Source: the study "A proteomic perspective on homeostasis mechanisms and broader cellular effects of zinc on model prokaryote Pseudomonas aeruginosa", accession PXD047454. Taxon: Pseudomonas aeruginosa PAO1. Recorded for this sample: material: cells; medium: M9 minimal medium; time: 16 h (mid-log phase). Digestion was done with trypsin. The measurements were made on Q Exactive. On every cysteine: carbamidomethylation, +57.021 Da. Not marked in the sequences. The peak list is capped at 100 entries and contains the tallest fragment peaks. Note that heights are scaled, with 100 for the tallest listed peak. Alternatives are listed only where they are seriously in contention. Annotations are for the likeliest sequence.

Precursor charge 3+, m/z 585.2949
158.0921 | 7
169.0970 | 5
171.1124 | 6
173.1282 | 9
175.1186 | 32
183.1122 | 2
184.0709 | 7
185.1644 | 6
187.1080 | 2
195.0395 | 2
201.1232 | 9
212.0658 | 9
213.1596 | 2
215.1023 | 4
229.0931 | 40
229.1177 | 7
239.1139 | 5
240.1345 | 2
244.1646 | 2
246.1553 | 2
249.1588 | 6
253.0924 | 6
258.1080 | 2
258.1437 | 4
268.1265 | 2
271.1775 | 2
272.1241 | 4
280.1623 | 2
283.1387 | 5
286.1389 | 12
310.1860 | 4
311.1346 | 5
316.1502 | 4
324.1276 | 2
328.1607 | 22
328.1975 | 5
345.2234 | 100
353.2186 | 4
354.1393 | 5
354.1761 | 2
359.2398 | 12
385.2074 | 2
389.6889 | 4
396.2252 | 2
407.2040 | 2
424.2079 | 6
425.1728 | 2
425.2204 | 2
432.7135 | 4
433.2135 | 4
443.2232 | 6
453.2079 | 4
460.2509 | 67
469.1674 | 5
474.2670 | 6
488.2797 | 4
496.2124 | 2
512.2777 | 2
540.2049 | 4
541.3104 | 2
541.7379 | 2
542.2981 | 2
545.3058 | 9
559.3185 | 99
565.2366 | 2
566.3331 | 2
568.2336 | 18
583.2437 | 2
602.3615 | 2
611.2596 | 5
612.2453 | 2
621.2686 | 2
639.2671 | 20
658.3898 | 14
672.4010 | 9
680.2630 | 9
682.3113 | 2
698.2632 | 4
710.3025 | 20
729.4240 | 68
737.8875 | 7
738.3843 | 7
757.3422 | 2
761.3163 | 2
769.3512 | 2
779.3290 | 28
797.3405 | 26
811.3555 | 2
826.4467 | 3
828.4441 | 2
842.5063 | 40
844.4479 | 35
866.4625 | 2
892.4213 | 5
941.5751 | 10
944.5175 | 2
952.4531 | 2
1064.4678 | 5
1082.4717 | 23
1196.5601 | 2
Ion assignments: 158.0921 [y1-NH3], 171.1124 [int(GL)], 173.1282 [int(SL-CO)], 175.1186 [y1], 183.1122 [int(SL-H2O)], 185.1644 [int(LV-CO)], 187.1080 [a2], 201.1232 [int(SL)], 213.1596 [int(LV)], 215.1023 [b2], 229.1177 [int(LD)], 239.1139 [int(TH)], 253.0924 [int(HD)], 258.1080 [int(DAA)], 271.1775 [y2-NH3], 272.1241 [int(VDG)], 280.1623 [y5^2], 286.1389 [int(LDG)], 311.1346 [b6-H2O^2], 316.1502 [b3], 324.1276 [int(HDA)], 328.1975 [y3-NH3], 345.2234 [y3], 354.1393 [int(DTH)], 385.2074 [int(DGLV)], 443.2232 [y4-NH3], 453.2079 [b4], 460.2509 [y4], 469.1674 [int(DTHD)], 541.3104 [y5-H2O], 541.7379 [b11^2], 559.3185 [y5], 568.2336 [b5], 639.2671 [b6], 672.4010 [y6], 682.3113 [a7], 710.3025 [b7], 729.4240 [y7], 779.3290 [b8-H2O], 797.3405 [b8], 826.4467 [y8-H2O], 844.4479 [y8], 892.4213 [b9-H2O], 1064.4678 [b11-H2O], 1082.4717 [b11]
Peptide call: VDTHDAASLDGLVDGIR
Estimated probability: 99%
Formula: C73H120N22O28
Mass error: -0.8 ppm
Intensity explained: 69%
Cleavages seen: 14 of 16
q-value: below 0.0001
Organism: Pseudomonas aeruginosa
Observed mass: 1752.863 Da
Stretches of unproven order: V1-D2, G15-I16